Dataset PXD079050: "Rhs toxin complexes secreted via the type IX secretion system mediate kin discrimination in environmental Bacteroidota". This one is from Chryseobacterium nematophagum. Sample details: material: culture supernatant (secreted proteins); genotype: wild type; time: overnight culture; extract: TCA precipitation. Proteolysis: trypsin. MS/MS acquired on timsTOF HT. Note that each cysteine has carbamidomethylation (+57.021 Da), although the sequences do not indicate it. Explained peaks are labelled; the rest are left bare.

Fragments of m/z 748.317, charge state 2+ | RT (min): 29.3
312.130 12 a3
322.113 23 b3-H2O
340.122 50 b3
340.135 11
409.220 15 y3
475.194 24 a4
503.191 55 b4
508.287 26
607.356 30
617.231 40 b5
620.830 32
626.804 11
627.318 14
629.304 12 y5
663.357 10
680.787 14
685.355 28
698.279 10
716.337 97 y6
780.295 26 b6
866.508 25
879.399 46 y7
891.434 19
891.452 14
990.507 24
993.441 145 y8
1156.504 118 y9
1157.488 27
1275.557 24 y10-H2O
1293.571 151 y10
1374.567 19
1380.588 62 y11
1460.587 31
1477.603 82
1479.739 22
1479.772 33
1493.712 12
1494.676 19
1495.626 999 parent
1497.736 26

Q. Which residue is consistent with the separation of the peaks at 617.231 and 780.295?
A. The interval measures 163.064 and matches tyrosine (Y), residue mass 163.063.

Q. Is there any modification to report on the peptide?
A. None to report.

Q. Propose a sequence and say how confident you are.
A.
#1 DSHYNYSGYSFR [0.99]

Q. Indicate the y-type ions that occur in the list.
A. y3, y5, y6, y7, y8, y9, y10 and y11.

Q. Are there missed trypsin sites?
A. Zero.

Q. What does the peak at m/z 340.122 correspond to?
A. The ion observed at m/z 340.122 is b3. It represents the first 3 residues (DSH), charge 1+.